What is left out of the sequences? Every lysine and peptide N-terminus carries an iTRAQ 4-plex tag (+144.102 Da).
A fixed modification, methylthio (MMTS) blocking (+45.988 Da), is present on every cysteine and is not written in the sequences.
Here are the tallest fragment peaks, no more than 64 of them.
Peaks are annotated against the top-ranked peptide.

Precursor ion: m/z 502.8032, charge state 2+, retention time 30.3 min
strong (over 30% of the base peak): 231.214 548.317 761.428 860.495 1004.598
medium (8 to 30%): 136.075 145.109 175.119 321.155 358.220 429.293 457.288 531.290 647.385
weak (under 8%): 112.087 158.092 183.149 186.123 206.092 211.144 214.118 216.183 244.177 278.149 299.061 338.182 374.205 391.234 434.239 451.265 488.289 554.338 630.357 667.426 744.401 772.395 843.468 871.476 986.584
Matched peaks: {"y1 +R": 175.119, "y2 +Y": 338.182, "y3 +L": 451.265, "y4 +P": 548.317, "y5 +V": 647.385, "y6 +N": 761.428, "b1 +V": 244.177, "b2 +N": 358.220, "b3 +V": 457.288, "b4 +P": 554.338, "b5 +L": 667.426, "y1-17": 158.092, "y2-17": 321.155, "y3-17": 434.239, "y4-17": 531.290, "y5-17": 630.357, "y6-17": 744.401, "a1": 216.183, "a3": 429.293, "p": 1004.598, "int PL-28": 183.149, "int NV-28": 186.123, "int PL": 211.144, "int NV": 214.118, "int PLY": 374.205, "imm(R-17)": 112.087, "imm(Y)": 136.075, "intact tag": 145.109}
First choice: VNVPLYR
Estimated probability: 99%
Lower-ranked matches: none close
Modifications: only the fixed ones | Molecular formula: C44[13C]3H77N12[15N]O11 | Monoisotopic mass: 1003.5937 Da | Precursor error: -1.8 ppm | Cleavages seen: 6 of 6 | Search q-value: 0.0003 | Residues whose order the peaks leave open: none

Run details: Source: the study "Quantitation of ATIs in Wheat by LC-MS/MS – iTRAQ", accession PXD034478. Species in the dataset: Triticum aestivum and Triticum turgidum subsp. durum. Conditions of this sample: material: wholemeal flour (grain); extract: total extractable protein (50% 1-propanol, Tris-HCl, DTT), tryptic peptides; itraq mix: control cultivar (114, 116) and ATI-silenced line (115, 117). Proteins were proteolysed with trypsin. Acquired on Q Exactive HF.